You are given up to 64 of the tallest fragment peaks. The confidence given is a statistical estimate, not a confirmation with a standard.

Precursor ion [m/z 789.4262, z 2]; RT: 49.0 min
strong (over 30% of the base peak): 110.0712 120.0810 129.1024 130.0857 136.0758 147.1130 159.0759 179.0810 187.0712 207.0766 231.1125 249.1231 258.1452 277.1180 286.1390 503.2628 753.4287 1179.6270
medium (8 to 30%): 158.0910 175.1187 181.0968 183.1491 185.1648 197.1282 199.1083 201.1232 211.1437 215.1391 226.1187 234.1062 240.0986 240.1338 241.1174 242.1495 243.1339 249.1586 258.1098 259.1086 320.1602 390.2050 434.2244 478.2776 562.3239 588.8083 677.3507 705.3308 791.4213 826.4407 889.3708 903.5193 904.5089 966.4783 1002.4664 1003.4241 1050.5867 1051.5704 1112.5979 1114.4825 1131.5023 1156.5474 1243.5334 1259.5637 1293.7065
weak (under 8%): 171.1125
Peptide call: DAVIEFLLDKSAEK 0.99
Chemical formula: C71H116N16O24; Error: +1.9 ppm; Explained intensity: 40%; Bond coverage: 9 of 13; Protein match: Replication termination factor 2 (RTF2, Q9BY42); Species: Homo sapiens; Neutral mass: 1576.838 Da; Stretches of unproven order: D1-A2, S11-E13
Fragment assignments: imm(F) = 120.0810, y1-H2O = 129.1024, y1-NH3 = 130.0857, y1 = 147.1130, a2 = 159.0759, b2 = 187.0712, a3 = 258.1452, b3 = 286.1390, IEF internal = 390.2050, y4 = 434.2244, y5 = 562.3239, y6 = 677.3507, y8 = 903.5193, y9 = 1050.5867, y10 = 1179.6270

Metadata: Sample source (organism): Homo sapiens. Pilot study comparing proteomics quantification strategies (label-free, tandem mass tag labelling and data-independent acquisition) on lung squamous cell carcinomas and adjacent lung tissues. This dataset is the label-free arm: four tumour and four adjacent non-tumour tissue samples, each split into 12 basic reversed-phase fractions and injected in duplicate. Conditions of this sample: material: lung tissue; clinical group: lung squamous cell carcinoma tumor; method: label-free LC-MS/MS, Q Exactive, basic reversed-phase fractionation; fraction: bRPLC fraction 08. Peptides were produced with trypsin as the protease. Note that fragmentation was by HCD.